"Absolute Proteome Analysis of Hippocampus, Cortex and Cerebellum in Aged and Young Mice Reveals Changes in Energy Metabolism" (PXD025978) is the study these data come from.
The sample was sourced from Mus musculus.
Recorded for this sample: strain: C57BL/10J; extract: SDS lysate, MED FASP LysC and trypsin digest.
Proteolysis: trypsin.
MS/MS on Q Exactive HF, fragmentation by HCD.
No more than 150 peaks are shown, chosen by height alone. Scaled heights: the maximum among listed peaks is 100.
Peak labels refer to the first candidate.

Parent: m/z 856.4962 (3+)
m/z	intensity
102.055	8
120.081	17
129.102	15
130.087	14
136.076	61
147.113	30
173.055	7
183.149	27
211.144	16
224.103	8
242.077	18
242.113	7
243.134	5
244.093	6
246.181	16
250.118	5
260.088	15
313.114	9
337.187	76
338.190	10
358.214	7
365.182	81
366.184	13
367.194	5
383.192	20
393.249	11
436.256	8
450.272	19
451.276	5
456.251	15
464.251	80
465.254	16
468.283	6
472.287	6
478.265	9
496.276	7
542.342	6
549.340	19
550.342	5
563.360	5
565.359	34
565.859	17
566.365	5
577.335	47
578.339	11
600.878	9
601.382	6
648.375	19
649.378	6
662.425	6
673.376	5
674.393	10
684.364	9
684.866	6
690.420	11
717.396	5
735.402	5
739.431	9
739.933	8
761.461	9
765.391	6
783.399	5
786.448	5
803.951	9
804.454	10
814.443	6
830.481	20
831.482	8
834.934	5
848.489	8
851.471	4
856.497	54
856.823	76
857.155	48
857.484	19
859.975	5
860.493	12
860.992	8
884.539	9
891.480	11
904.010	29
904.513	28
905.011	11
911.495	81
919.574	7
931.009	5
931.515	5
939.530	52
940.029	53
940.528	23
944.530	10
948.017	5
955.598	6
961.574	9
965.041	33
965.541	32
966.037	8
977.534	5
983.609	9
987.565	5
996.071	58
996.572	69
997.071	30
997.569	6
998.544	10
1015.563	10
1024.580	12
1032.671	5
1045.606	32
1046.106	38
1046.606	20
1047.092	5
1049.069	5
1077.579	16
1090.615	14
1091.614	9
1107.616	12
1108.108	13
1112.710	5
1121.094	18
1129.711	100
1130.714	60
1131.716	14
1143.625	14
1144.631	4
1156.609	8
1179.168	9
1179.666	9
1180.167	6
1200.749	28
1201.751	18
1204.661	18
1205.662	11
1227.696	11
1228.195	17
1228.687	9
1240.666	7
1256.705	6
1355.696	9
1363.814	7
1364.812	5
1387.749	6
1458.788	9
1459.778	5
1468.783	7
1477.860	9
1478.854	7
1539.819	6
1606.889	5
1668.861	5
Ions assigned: y1+ = 147.113; y2+ = 246.181; y3+ = 393.249; y5+ = 563.360; y8+ = 919.574; y10+ = 1129.711; y10++ = 565.359; y11+ = 1200.749; y11++ = 600.878; y12+ = 1363.814; y13+ = 1477.860; y13++ = 739.431; y14+ = 1606.889; y14++ = 803.951; y15++ = 860.493; y16++ = 904.010; y17++ = 939.530; y18++ = 996.071; y19++ = 1045.606; y22++ = 1179.168; y22+++ = 786.448; y23++ = 1227.696; b2+ = 211.144; b4+ = 365.182; b5+ = 478.265; b6+ = 577.335; b7+ = 690.420; b8+ = 761.461; b9+ = 848.489; b10+ = 961.574; b11+ = 1090.615; b12+ = 1204.661; y1-H2O+ = 129.102; y1-NH3+ = 130.087; y17-NH3++ = 931.009; y18-NH3++ = 987.565; b9-H2O+ = 830.481; a2+ = 183.149; a4+ = 337.187; a5+ = 450.272; a6+ = 549.340; a7+ = 662.425; parent+++ = 856.497; internal LE = 243.134; internal EN = 244.093; internal PN(-nh3)GLV = 464.251; imm E = 102.055; imm F = 120.081; imm Y = 136.076; a4+ M+1 = 338.190; b4+ M+1 = 366.184; a5+ M+1 = 451.276; internal PN(-nh3)GLV M+1 = 465.254; a6+ M+1 = 550.342; y10++ M+1 = 565.859; y10++ M+2 = 566.365; b6+ M+1 = 578.339; y11++ M+1 = 601.382; y13++ M+1 = 739.933; y14++ M+1 = 804.454; b9-H2O+ M+1 = 831.482; y15++ M+1 = 860.992; y16++ M+1 = 904.513; y16++ M+2 = 905.011; y17-NH3++ M+1 = 931.515; y17++ M+1 = 940.029; y17++ M+2 = 940.528; y18++ M+1 = 996.572; y18++ M+2 = 997.071; y18++ M+3 = 997.569; y19++ M+1 = 1046.106; y19++ M+2 = 1046.606; b11+ M+1 = 1091.614; y10+ M+1 = 1130.714; y10+ M+2 = 1131.716; y22++ M+1 = 1179.666; y22++ M+2 = 1180.167; y11+ M+1 = 1201.751; b12+ M+1 = 1205.662; y23++ M+1 = 1228.195; y23++ M+2 = 1228.687; y12+ M+1 = 1364.812; y13+ M+1 = 1478.854
Leading candidate: LPN(-nh3)GLVIASLENYAPLSRIGLFVK
Posterior probability: 70%
Precursor neutral mass: 2566.467 Da